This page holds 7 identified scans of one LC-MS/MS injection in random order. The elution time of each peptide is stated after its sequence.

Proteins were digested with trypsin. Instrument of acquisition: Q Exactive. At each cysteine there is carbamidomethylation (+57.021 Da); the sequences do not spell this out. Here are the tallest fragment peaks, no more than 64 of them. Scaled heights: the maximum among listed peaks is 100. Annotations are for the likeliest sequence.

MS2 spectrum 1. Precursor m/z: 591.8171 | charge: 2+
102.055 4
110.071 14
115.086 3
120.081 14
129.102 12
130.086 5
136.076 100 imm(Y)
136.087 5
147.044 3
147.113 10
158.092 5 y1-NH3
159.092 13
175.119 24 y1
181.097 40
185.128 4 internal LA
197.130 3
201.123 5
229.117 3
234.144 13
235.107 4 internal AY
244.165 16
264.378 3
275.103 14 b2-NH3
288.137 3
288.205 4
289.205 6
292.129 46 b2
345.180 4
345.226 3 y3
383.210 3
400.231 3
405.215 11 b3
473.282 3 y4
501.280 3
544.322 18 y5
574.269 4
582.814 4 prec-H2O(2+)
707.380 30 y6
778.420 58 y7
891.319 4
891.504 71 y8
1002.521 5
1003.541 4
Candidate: YQLAYAQVAR
Confidence: high, 99%
Runners-up: none
RT (min): 80.0

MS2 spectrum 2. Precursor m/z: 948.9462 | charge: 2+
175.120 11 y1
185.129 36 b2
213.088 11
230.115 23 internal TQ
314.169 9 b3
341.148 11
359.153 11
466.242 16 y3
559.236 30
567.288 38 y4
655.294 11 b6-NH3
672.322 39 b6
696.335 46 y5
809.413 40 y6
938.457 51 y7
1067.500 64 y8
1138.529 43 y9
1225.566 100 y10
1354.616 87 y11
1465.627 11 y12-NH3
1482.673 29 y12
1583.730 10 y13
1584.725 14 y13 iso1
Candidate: IAETQESAEEIETYQR
Confidence: high, 99%
Runners-up: none
RT (min): 81.1

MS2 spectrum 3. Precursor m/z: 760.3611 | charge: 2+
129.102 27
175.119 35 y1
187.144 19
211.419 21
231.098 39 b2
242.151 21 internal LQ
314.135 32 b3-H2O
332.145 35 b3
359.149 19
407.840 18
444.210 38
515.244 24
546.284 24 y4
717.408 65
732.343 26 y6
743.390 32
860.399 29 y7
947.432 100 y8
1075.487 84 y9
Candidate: TETLQSQADSFHR
Confidence: high, 99%
Runners-up: none
RT (min): 58.2

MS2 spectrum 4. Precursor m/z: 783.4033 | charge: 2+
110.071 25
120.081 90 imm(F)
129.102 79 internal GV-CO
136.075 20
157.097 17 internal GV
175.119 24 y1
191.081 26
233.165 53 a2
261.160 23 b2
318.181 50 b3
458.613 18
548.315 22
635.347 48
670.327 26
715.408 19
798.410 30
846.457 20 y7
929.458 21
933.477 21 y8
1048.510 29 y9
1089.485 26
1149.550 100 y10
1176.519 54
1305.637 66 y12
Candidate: LFGVTDSQIDIAMR
Confidence: high, 99%
Runners-up: none
RT (min): 151.1

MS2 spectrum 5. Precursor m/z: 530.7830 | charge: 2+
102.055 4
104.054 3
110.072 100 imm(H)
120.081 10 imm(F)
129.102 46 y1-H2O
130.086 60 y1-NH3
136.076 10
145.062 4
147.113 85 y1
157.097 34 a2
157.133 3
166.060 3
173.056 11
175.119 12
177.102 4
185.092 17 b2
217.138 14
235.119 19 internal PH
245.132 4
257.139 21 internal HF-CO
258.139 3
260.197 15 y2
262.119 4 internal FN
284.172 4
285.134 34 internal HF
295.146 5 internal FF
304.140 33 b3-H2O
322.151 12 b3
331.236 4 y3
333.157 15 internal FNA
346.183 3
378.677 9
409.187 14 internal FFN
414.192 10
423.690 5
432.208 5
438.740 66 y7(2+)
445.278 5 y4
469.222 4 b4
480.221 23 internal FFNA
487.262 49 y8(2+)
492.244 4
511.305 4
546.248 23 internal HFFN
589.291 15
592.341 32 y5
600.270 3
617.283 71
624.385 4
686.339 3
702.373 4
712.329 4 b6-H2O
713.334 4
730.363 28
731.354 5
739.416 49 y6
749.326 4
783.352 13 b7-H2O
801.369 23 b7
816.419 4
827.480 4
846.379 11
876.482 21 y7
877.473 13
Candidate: SPHFFNAIK
Confidence: high, 99%
Runners-up: none
RT (min): 73.4

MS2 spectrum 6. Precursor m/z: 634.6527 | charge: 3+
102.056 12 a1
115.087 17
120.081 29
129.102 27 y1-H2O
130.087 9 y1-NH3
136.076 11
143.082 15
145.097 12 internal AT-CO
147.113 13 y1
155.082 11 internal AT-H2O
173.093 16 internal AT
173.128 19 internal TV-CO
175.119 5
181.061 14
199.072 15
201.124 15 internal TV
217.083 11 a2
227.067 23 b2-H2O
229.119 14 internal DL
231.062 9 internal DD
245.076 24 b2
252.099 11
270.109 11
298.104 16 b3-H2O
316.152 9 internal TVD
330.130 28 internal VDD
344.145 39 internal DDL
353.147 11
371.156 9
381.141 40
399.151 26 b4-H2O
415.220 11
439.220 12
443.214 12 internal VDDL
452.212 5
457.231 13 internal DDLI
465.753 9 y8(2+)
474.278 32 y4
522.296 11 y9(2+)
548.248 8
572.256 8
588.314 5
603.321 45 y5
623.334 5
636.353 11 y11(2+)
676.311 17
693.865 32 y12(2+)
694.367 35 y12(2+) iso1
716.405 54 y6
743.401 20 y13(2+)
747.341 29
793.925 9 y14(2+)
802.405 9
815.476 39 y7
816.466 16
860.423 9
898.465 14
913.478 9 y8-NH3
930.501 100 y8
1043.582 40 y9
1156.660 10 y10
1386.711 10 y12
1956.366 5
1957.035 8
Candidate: EDATVDDLIDVIEGNRK
Confidence: high, 99%
Runners-up: none
RT (min): 176.0

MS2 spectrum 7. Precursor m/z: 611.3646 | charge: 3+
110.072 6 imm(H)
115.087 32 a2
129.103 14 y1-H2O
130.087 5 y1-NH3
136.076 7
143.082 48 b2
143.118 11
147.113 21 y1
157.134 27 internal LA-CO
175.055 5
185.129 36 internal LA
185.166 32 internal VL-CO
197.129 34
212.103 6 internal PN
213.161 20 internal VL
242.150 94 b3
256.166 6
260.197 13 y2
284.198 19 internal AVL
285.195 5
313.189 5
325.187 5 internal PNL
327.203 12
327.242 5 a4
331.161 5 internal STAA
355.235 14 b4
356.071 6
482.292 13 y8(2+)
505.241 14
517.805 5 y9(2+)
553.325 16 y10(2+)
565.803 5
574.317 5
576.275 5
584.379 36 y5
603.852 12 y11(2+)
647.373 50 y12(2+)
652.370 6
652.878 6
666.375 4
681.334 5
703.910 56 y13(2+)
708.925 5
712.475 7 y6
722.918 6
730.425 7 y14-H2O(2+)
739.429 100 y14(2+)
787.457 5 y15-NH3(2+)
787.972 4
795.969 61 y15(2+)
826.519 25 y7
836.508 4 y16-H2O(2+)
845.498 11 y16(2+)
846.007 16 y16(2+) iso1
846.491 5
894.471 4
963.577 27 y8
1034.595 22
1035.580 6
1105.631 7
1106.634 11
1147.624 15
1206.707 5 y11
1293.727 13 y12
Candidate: AAVLALSTAAHNKPNLIK
Confidence: high, 99%
Runners-up: none
RT (min): 87.9